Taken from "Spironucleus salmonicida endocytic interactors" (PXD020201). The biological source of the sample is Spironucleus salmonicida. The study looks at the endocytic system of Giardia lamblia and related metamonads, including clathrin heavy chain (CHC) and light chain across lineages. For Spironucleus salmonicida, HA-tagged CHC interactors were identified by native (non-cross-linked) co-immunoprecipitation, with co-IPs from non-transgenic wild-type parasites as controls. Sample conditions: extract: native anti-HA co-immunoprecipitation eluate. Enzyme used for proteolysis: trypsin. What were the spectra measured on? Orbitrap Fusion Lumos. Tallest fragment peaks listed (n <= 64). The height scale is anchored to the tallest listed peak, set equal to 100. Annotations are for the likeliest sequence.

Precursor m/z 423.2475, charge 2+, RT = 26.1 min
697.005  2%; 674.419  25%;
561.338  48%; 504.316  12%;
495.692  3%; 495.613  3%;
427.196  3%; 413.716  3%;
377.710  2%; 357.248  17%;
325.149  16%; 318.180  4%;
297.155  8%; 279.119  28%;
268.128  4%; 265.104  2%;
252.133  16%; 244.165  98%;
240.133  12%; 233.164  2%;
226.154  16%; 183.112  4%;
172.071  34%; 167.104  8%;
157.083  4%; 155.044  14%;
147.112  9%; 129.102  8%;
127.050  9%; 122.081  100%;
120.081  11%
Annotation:
| m/z | ion |
|---|---|
| 147.112 | y_1 +K |
| 244.165 | y_2 +P |
| 357.248 | y_3 +L |
| 504.316 | y_4 +F |
| 561.338 | y_5 +G |
| 674.419 | y_6 +L |
| 172.071 | b_2 +GN |
| 129.102 | y_1-H2O |
| 226.154 | y_2-H2O |
| 155.044 | b_2-NH3 |
| 268.128 | b_3-NH3 |
| 325.149 | b_4-NH3 |
| 318.180 | int. LGF |
| 120.081 | F immonium |
Ranking:
1) GNLGFLPK - 99%
PTMs: none
Molecular formula: C40H64N10O10
Cleavages seen: 6 of 7
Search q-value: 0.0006
Protein match: Ribosomal protein L3 (SS50377_14282, V6LM36)
Position in protein: 12-19